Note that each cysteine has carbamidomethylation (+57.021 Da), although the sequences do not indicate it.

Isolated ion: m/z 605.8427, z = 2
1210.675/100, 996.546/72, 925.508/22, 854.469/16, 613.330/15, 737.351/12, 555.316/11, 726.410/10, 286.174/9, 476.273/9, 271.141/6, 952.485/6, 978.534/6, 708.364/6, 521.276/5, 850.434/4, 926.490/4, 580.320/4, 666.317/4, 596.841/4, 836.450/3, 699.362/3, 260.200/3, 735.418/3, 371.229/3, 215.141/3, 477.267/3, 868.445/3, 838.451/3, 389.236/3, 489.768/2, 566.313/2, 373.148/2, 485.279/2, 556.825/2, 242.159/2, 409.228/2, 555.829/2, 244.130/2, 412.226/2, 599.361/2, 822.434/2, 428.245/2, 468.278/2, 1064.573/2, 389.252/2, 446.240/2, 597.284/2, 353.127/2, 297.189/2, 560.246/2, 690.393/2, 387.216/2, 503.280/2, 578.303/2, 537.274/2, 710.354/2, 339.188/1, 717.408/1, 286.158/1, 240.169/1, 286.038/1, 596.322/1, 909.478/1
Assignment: TLAAQLHSELK
Estimated confidence: 99%
PTMs: none
Molecular formula: C53H91N15O17
Theoretical neutral mass: 1209.6717 Da
Mass error: -0.7 ppm
Explained intensity: 75%
Bonds covered: 10 of 10
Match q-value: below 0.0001
Protein match: UvrABC system protein B (uvrB, B2ULI9)
Protein positions: 67-77
Species: Akkermansia muciniphila
Observed mass: 1209.671 Da
Residues the ladder does not order: none
Annotation:
1210.675/100 p, 996.546/72 y9, 925.508/22 y8, 854.469/16 y7, 613.330/15 y5, 737.351/12 ?, 555.316/11 y10^2, 726.410/10 y6, 286.174/9 b3, 476.273/9 y4, 271.141/6 int(AAQ), 952.485/6 ?, 978.534/6 y9-H2O, 708.364/6 ?, 521.276/5 ?, 850.434/4 ?, 926.490/4 ?, 580.320/4 ?, 666.317/4 ?, 596.841/4 p-H2O^2, 836.450/3 y7-H2O, 699.362/3 ?, 260.200/3 y2, 735.418/3 b7, 371.229/3 y3-H2O, 215.141/3 b2, 477.267/3 ?, 868.445/3 ?, 838.451/3 ?, 389.236/3 y3, 489.768/2 y9-H2O^2, 566.313/2 ?, 373.148/2 ?, 485.279/2 b5, 556.825/2 ?, 242.159/2 ?, 409.228/2 ?, 555.829/2 ?, 244.130/2 ?, 412.226/2 ?, 599.361/2 ?, 822.434/2 b8, 428.245/2 ?, 468.278/2 ?, 1064.573/2 b10, 389.252/2 ?, 446.240/2 ?, 597.284/2 ?, 353.127/2 ?, 297.189/2 ?, 560.246/2 ?, 690.393/2 ?, 387.216/2 ?, 503.280/2 ?, 578.303/2 ?, 537.274/2 ?, 710.354/2 ?, 339.188/1 ?, 717.408/1 b7-H2O, 286.158/1 ?, 240.169/1 ?, 286.038/1 ?, 596.322/1 ?, 909.478/1 ?

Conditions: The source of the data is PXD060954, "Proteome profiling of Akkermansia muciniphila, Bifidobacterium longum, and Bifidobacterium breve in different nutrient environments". Biological source: Akkermansia muciniphila ATCC BAA-835. The sample: strain: ATCC BAA-835; treatment: monoculture; medium: BHI base medium; material: cell pellet; time: 24 h. The digest was prepared with trypsin. MS used: timsTOF Pro.